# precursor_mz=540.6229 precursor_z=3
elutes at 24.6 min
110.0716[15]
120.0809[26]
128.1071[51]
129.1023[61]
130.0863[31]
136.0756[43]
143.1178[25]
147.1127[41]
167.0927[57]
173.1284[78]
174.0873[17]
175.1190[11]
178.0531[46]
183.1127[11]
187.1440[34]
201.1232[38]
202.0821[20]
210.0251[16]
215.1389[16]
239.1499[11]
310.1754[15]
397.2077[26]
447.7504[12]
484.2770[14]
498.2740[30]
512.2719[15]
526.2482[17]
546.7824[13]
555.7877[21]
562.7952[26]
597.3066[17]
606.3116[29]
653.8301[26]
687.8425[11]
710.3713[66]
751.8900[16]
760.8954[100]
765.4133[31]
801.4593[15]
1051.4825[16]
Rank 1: VTIVRPYAH[Carbamidomethyl]ESYK
P(correct): 70%
Alternative assignments: none
Peak identities:
110.0716	H immonium
129.1023	y1-18
130.0863	y1-17
136.0756	Y immonium
147.1127	y1
173.1284	a2
183.1127	b2-18
187.1440	internal TI-28
201.1232	b2
215.1389	internal TI
310.1754	y2
397.2077	y3
526.2482	y4
653.8301	y10(2+)
710.3713	y11(2+)
751.8900	y12-18(2+)
760.8954	y12(2+)
1051.4825	y8

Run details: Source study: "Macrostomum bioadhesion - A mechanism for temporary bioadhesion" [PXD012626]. The sample under study is from Macrostomum lignano. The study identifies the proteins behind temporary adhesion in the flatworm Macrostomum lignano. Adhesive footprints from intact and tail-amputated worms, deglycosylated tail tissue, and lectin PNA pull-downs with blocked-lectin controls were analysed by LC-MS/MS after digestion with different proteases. Sample conditions: strain: DV1; material: adhesive footprints. The proteins had been digested by trypsin. MS instrument: Q Exactive | fragmentation: HCD.